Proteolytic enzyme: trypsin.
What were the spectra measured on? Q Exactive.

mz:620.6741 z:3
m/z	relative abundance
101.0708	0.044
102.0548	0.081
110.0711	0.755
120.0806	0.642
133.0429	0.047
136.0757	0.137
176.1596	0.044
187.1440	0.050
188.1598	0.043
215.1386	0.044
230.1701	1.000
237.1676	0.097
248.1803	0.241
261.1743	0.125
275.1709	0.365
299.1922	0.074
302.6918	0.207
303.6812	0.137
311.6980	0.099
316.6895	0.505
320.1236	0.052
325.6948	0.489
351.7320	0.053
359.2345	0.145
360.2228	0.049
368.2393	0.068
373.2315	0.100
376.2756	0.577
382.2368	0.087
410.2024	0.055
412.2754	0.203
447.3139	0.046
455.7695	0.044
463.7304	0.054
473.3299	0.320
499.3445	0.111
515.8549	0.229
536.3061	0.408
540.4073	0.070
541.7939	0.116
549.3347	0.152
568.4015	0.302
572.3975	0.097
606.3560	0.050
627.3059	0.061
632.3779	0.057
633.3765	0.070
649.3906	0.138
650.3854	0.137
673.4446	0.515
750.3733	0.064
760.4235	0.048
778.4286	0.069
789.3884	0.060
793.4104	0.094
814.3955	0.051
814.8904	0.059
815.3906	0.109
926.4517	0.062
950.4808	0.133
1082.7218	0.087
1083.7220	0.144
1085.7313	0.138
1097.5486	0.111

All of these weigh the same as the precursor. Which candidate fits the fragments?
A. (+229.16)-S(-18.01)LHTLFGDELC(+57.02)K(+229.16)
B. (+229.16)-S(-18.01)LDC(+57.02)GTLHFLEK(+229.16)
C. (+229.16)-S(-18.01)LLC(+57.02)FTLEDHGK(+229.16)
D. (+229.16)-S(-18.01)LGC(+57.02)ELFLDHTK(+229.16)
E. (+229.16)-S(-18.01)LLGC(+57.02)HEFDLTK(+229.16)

Answer: A

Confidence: 0.90
Marked peaks:
* 102.0548 = imm E
* 110.0711 = imm H
* 120.0806 = imm F
* 133.0429 = imm C(cam)
* 187.1440 = TL-CO internal
* 215.1386 = TL internal
* 230.1701 = whole tag
* 275.1709 = b3++
* 299.1922 = b1
* 316.6895 = b4-H2O++
* 320.1236 = FGD internal
* 325.6948 = b4++
* 373.2315 = b5-H2O++
* 376.2756 = y1
* 382.2368 = b5++
* 412.2754 = b2
* 455.7695 = b6++
* 536.3061 = y2
* 541.7939 = b8++
* 549.3347 = b3
* 632.3779 = b4-H2O
* 649.3906 = y3
* 650.3854 = b4
* 760.4235 = y4-H2O
* 778.4286 = y4
* 950.4808 = y6
* 1097.5486 = y7